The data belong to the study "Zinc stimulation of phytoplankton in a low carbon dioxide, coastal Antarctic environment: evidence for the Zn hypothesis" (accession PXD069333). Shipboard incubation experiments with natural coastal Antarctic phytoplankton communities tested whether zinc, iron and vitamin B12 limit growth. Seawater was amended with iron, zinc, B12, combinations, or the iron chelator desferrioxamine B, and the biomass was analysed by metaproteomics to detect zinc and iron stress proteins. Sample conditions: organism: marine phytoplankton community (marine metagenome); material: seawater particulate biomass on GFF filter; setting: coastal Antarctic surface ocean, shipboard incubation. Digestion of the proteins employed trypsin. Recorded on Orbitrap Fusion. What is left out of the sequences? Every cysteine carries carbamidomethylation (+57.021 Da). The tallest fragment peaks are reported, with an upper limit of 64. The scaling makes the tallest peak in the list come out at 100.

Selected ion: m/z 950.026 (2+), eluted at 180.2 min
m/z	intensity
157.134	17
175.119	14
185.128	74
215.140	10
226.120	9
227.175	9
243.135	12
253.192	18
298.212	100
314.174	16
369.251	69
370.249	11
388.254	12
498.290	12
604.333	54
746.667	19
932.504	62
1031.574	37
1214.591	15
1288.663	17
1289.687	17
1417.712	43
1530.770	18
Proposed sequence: ALLALEEQVNTLSEQIK
Chance of being right: 99%
Modified residues: none
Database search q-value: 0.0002
Stretches of unproven order: A1-L2, E7-Q8, N10-L12, S13-E14, Q15-K17
Marked peaks: 157.134 -> a(2) | 185.128 -> b(2) | 215.140 -> internal TL | 227.175 -> internal LL | 243.135 -> internal LE | 298.212 -> b(3) | 369.251 -> b(4) | 388.254 -> y(3) | 604.333 -> y(5) | 932.504 -> y(8) | 1031.574 -> y(9) | 1288.663 -> y(11) | 1417.712 -> y(12)